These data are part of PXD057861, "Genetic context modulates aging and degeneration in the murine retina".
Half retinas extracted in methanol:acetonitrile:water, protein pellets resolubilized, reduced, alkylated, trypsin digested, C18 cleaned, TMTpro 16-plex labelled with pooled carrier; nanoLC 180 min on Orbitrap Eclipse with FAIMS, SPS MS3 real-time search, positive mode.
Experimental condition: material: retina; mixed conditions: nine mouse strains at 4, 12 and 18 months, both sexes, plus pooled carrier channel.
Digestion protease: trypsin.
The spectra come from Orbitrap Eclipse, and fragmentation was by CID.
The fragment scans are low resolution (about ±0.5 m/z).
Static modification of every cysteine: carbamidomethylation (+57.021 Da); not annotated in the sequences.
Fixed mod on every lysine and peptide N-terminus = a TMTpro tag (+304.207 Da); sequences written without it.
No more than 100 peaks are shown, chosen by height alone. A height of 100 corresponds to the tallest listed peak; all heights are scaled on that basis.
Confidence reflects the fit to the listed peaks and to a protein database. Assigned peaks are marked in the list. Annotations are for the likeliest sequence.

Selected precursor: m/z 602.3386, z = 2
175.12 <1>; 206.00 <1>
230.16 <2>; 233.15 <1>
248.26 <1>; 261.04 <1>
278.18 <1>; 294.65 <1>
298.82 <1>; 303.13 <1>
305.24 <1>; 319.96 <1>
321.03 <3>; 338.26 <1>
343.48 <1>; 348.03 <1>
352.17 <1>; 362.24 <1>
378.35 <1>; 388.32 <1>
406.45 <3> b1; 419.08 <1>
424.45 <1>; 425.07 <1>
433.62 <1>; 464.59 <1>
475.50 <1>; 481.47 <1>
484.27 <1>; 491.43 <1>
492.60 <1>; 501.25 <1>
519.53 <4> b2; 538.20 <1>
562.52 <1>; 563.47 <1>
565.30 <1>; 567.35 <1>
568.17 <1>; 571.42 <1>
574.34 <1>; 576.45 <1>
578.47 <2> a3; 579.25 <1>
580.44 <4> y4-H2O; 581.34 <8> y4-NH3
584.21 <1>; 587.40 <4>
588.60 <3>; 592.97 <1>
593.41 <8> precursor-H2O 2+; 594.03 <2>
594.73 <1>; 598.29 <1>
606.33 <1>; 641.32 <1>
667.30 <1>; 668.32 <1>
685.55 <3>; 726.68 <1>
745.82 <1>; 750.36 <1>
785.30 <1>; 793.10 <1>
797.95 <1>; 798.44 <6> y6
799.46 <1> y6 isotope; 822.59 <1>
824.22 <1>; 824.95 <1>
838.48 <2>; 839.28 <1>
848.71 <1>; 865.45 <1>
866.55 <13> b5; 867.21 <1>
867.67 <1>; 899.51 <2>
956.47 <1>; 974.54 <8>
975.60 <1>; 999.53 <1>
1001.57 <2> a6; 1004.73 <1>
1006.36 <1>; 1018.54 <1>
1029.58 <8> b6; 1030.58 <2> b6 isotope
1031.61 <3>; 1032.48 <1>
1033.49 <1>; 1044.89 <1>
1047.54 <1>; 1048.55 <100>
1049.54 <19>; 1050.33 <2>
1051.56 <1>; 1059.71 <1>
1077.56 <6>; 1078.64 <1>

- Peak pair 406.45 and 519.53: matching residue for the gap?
  The difference is 113.08, which corresponds to leucine or isoleucine (L/I), residue mass 113.08.

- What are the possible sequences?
  TISPYYR 95%